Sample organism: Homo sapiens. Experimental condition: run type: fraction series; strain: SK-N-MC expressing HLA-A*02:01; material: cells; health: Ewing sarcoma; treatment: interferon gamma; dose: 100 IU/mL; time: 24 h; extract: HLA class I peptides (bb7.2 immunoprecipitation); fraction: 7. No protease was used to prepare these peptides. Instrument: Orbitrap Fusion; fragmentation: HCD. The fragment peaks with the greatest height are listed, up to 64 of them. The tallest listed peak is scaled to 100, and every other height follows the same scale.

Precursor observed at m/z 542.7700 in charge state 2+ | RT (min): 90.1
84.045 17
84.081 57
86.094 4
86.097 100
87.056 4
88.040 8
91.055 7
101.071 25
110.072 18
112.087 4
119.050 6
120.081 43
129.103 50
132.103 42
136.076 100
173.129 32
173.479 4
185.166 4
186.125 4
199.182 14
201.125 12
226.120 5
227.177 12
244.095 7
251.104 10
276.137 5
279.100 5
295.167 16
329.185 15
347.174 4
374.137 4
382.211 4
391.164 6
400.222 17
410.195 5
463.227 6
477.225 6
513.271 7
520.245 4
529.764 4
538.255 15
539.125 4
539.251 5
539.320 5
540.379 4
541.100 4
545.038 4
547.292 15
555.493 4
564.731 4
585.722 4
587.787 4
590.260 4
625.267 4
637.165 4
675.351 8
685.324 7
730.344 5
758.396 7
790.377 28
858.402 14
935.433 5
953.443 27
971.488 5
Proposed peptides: {"SLQAFQDYI": "confident"}
Modified residues: none | Error: +1.6 ppm | Bond coverage: 7 of 8 | From protein: Antiviral innate immune response receptor RIG-I (RIGI, O95786) | Residues: 8-16 | Species: Homo sapiens | Measured neutral mass: 1083.525 Da | Order taken from the database: S1-L2
Fragment assignments:
132.103	y1+
295.167	y2+
410.195	y3+
538.255	y4+
685.324	y5+
201.125	b2+
329.185	b3+
400.222	b4+
547.292	b5+
675.351	b6+
790.377	b7+
953.443	b8+
520.245	y4-H2O+
382.211	b4-H2O+
935.433	b8-H2O+
173.129	a2+
244.095	QD internal
251.104	DY-CO internal
276.137	FQ internal
279.100	DY internal
347.174	QAF internal
391.164	FQD internal
84.045	imm(Q-NH3)
86.097	imm(L/I)
88.040	imm(D)
101.071	imm(Q)
120.081	imm(F)
136.076	imm(Y)